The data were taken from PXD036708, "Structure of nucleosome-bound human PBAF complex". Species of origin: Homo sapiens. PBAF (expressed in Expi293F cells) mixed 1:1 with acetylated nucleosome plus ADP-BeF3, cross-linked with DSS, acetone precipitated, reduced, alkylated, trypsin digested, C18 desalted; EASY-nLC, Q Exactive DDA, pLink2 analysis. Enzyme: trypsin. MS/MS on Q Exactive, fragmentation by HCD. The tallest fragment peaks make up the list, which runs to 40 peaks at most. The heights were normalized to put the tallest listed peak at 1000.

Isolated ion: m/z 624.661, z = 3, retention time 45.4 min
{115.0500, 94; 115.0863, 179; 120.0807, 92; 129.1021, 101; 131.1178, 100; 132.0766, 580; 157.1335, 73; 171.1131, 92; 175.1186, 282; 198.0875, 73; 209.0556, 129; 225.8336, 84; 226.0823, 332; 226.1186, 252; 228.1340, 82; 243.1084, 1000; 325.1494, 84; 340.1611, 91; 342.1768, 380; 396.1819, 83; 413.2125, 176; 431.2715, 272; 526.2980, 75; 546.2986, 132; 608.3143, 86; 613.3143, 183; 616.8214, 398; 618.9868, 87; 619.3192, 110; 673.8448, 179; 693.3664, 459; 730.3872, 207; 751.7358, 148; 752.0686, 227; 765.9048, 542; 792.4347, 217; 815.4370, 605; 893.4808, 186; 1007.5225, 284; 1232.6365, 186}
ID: NQVALNPQNTVFDAK[Carbamidomethyl]R
Reliability: moderate, 75%
Alternatives: none of these, very low, 25%
Precursor neutral mass: 1870.961 Da
Labelled peaks:
120.0807 imm. F
171.1131 internal VA
175.1186 y1
226.0823 b2-NH3
226.1186 internal PQ
228.1340 internal QV
243.1084 b2
325.1494 b3-NH3
340.1611 internal NPQ
342.1768 b3
413.2125 b4
431.2715 y3
526.2980 b5
546.2986 y4
608.3143 y10-NH3^2+
616.8214 y10^2+
618.9868 prec-NH3^3+
619.3192 prec-NH3^3+ M+1
673.8448 y11^2+
693.3664 y5
730.3872 y12^2+
765.9048 y13^2+
792.4347 y6
815.4370 y14^2+
893.4808 y7
1007.5225 y8
1232.6365 y10